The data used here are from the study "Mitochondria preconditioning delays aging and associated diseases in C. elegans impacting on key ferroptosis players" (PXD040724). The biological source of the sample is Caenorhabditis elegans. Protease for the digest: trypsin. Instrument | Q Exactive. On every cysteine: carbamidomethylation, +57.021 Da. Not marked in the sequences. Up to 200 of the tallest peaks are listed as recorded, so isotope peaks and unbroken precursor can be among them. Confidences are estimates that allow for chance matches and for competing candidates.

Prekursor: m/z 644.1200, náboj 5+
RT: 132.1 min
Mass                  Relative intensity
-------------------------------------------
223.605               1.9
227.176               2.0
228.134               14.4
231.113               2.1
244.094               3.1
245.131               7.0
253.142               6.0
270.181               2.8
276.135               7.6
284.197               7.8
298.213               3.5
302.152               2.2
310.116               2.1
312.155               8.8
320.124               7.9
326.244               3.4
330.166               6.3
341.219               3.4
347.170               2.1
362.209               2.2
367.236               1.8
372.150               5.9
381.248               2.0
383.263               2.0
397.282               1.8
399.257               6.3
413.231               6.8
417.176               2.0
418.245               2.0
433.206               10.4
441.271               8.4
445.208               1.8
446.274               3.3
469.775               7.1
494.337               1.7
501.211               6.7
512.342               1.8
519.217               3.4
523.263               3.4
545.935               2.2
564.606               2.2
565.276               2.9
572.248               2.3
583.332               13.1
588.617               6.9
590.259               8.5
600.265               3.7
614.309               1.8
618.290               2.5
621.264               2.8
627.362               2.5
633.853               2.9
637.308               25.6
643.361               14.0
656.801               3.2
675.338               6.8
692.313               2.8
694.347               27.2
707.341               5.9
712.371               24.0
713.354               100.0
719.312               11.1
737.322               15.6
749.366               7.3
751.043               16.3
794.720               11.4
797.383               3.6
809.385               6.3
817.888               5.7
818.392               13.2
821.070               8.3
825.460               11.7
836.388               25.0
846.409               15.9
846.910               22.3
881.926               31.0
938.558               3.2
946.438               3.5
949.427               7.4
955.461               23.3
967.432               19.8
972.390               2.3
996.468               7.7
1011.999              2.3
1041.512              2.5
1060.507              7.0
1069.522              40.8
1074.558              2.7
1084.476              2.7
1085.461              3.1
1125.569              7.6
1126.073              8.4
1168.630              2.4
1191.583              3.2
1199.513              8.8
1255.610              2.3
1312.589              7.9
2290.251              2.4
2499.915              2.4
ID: AFGAGADFVMIGGLFAGHDQSGGDLIEHNGKK (98%)
PTMs: none
Formula: C142H214N40O44S
Calculated monoisotopic mass: 3215.5458 Da
Error: +5.5 ppm
Intensity explained: 48%
Backbone bonds with an ion: 17 of 31
Protein match: GMP reductase (gmpr-1, O16294)
Position in protein: 232-263
Species: Caenorhabditis elegans
Observed mass: 3215.564 Da
Order taken from the database: A1-G3, G5-D7, I11-G13, D19-D24, N29-K32
Peak annotations: 227.176 is internal-LI | 228.134 is internal-IGG | 231.113 is internal-VM | 244.094 is internal-DQ | 245.131 is internal-MI | 276.135 is b3 | 302.152 is internal-MIG | 310.116 is internal-GHD | 341.219 is internal-IGGL | 347.170 is b4 | 413.231 is y7²⁺ | 433.206 is internal-ADFV | 446.274 is y4 | 469.775 is y8²⁺ | 564.606 is y16³⁺ | 572.248 is b7-H2O | 583.332 is y5 | 590.259 is b7 | 637.308 is y18³⁺ | 712.371 is y6 | 719.312 is b8-H2O | 737.322 is b8 | 749.366 is y14²⁺ | 809.385 is y15-NH3²⁺ | 817.888 is y15²⁺ | 818.392 is b9-H2O | 825.460 is y7 | 836.388 is b9 | 846.409 is y16²⁺ | 846.910 is y16²⁺ M+1 | 881.926 is y17²⁺ | 949.427 is b10-H2O | 955.461 is y18²⁺ | 967.432 is b10 | 1011.999 is y19²⁺ | 1060.507 is y21-NH3²⁺ | 1125.569 is y22²⁺ | 1126.073 is y22²⁺ M+1